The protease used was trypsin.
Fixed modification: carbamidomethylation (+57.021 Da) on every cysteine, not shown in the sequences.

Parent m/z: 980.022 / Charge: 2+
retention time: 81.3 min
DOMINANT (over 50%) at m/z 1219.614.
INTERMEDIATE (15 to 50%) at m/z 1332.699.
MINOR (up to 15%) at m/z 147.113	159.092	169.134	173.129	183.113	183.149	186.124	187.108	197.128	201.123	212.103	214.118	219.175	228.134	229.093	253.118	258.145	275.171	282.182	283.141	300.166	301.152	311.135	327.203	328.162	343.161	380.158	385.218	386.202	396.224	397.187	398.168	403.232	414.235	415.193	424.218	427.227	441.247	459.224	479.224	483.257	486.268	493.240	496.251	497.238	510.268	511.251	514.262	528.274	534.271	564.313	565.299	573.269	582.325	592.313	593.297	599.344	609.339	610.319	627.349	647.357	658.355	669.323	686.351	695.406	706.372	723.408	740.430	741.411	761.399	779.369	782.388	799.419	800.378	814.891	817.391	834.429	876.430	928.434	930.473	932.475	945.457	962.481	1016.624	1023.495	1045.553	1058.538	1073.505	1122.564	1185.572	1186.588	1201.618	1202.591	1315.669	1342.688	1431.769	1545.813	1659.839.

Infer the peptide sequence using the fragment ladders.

Charge 2+ and m/z 980.022 put the neutral mass of the precursor at 1958.029 Da.

y series from the C-terminal end, starting value H2O + H+ (19.018):
y1 147.113: +128.095 = K
y2 275.171: +128.058 = Q
y3 403.232: +128.061 = Q
y4 534.271: +131.039 = M
y5 647.357: +113.086 = L/I
y6 761.399: +114.042 = N
y7 876.430: +115.031 = D
y8 1023.495: +147.065 = F
y9 1122.564: +99.069 = V
y10 1219.614: +97.050 = P
y11 1332.699: +113.085 = L/I
y12 1431.769: +99.070 = V
y13 1545.813: +114.044 = N
y14 1659.839: +114.026 = N
Whole peptide (MH+) minus the last y ion: 299.20 = a stretch that the mass alone does not identify

b ions, from the N-terminus, starting at a proton (1.007):
b2 201.123: +200.116 = a gap that may be L/I + S, or T + V (this step gives no order)
b4 414.235: +213.112 = a gap that may be G + R, or N + V (this step gives no order)
b5 528.274: +114.039 = N
b6 627.349: +99.075 = V
b7 740.430: +113.081 = L/I

From b 201.123, y 1659.839 and the neutral mass: 99.08 = V

The steps fix [200.116]VNNVLPVFDNLMQQK, where a mass stands for residues that they leave open. Any L could be I.

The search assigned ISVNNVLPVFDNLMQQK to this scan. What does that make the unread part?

Gap 200.116 -> IS (200.116)
Total: 1958.030 Da calculated, 1958.029 Da from the precursor.

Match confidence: very high, 99%
Annotated peaks: y1 (147.113); int(PV-CO) (169.134); a2 (173.129); b2-H2O (183.113); int(VN-CO) (186.124); int(SV) (187.108); int(PV) (197.128); b2 (201.123); int(VN) (214.118); int(NL) (228.134); int(NN) (229.093); y2-NH3 (258.145); y2 (275.171); b3-H2O (282.182); int(SVN-H2O) (283.141); int(SVN) (301.152); int(NVL) (327.203); int(VNN) (328.162); int(DNL) (343.161); y3-H2O (385.218); y3-NH3 (386.202); b4-H2O (396.224); y3 (403.232); b4 (414.235); int(SVNN) (415.193); int(VNNV) (427.227); int(NNVL) (441.247); int(PVFD) (459.224); b5-H2O (510.268); b5-NH3 (511.251); b5 (528.274); y4 (534.271); int(PVFDN) (573.269); b6-H2O (609.339); y10++ (610.319); b6 (627.349); y5 (647.357); int(PVFDNL) (686.351); b7-NH3 (723.408); b7 (740.430); y6 (761.399); y7 (876.430); y8 (1023.495); y9 (1122.564); y10-H2O (1201.618); y10-NH3 (1202.591); y10 (1219.614); y11-NH3 (1315.669); y11 (1332.699); y12 (1431.769); y13 (1545.813); y14 (1659.839)